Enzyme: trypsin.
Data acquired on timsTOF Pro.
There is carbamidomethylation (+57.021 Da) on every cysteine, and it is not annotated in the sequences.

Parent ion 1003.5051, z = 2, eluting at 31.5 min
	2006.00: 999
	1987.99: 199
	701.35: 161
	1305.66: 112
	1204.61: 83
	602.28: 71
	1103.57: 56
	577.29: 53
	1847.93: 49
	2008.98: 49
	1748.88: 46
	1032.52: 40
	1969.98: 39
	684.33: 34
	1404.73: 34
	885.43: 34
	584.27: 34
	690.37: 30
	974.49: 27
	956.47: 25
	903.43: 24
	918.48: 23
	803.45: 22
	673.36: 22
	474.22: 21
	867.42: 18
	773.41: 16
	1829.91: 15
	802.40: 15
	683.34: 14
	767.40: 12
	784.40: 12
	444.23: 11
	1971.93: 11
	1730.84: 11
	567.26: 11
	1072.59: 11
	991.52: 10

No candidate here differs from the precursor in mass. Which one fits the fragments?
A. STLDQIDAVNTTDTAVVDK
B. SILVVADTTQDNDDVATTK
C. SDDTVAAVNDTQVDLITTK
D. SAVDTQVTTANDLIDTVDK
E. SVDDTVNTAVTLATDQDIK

Answer: D
The b and y ions that match come to 0 for A, 1 for B, 0 for C, 17 for D and 0 for E.

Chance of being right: 99%
Peak labels:
parent	2006.00
b7	701.35
y12	1305.66
y11	1204.61
b6	602.28
y10	1103.57
y5	577.29
y17	1847.93
y16	1748.88
y9	1032.52
b7-NH3	684.33
y13	1404.73
b9-H2O	885.43
b6-H2O	584.27
y6	690.37
b10	974.49
b10-H2O	956.47
b9	903.43
y8	918.48
y7	803.45
a7	673.36
b5	474.22
y17-H2O	1829.91
b8	802.40
b7-H2O	683.34
b8-H2O	784.40
y16-H2O	1730.84